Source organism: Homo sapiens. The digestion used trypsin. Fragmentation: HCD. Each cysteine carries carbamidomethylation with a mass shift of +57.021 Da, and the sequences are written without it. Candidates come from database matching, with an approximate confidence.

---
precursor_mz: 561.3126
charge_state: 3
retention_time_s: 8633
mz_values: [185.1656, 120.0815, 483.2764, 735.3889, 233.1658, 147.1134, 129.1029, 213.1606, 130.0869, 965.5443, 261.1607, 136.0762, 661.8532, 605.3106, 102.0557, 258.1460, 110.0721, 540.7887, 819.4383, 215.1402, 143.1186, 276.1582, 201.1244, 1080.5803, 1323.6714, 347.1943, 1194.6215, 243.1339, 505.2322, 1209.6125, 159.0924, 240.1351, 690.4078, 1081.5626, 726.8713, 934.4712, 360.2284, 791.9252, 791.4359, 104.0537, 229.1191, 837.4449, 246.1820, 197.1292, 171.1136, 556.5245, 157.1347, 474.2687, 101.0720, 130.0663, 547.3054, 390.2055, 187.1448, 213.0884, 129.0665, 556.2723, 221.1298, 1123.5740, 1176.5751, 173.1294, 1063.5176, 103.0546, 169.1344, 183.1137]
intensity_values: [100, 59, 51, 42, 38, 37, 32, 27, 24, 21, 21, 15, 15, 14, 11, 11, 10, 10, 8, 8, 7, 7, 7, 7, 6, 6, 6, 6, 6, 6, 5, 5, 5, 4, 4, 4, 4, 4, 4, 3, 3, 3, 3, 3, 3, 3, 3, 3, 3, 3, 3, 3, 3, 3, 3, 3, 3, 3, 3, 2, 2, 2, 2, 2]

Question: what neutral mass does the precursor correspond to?
Take the m/z, subtract 1.00728, multiply what remains by 3, and you get 1680.916 Da.

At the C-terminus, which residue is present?
Lysine, K.

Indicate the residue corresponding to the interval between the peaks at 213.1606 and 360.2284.
The residue matching the gap of 147.0678 is phenylalanine (F), residue mass 147.0684.

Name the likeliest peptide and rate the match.
VIFLEN(+0.98)YRVSLAEK
Assignment confidence: 99%

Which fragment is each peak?
102.06 is imm. E, 120.08 is imm. F, 129.10 is y1-H2O, 130.07 is y2-NH3(2+), 130.09 is y1-NH3, 136.08 is imm. Y, 147.11 is y1, 173.13 is internal SL-CO, 183.11 is internal SL-H2O, 185.17 is a2, 201.12 is internal SL, 213.16 is b2, 215.14 is internal LE-CO, 233.17 is internal IF-CO, 243.13 is internal LE, 258.15 is y2-H2O, 261.16 is internal IF, 276.16 is y2, 347.19 is y3, 360.23 is b3, 390.21 is internal FLE, 474.27 is y8-H2O(2+), 483.28 is y8(2+), 505.23 is internal FLEN(+0.98), 540.79 is y9(2+), 547.31 is y5, 605.31 is y10(2+), 661.85 is y11(2+), 726.87 is y12-NH3(2+), 735.39 is y12(2+), 791.93 is y13(2+), 965.54 is y8, 1080.58 is y9, 1209.61 is y10

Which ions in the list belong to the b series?
b2 and b3.

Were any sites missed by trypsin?
1, on the C-terminal side of R8.

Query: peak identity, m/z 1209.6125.
The peak at m/z 1209.6125 is y10: the last 10 residues (ENYRVSLAEK), charge 1+.